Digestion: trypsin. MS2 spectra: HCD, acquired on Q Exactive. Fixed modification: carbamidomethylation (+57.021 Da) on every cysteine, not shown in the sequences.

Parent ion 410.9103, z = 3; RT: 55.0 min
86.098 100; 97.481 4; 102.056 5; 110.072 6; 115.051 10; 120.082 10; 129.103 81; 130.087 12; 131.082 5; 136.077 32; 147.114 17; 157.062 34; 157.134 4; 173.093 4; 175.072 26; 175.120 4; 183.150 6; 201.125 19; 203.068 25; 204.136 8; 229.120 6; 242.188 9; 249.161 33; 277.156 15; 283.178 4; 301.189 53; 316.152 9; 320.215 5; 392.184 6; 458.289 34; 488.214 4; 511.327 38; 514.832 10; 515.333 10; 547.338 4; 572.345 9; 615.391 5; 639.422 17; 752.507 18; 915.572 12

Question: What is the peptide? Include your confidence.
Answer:
  SDIYLKPLPGK, probability 99%

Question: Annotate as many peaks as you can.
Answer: 147.114 y1 +K; 204.136 y2 +G; 301.189 y3 +P; 511.327 y5 +PL; 639.422 y6 +K; 320.215 y6++; 752.507 y7 +L; 915.572 y8 +Y; 458.289 y8++; 514.832 y9++ +I; 572.345 y10++ +D; 203.068 b2 +SD; 316.152 b3 +I; 129.103 y1-H2O; 130.087 y1-NH3; 283.178 y3-H2O; 175.072 a2; 201.125 internal DI-CO; 229.120 internal DI; 242.188 internal LK; 249.161 internal IY-CO; 277.156 internal IY; 392.184 internal DIY; 86.098 imm L/I; 136.077 imm Y; 515.333 y9++ isotope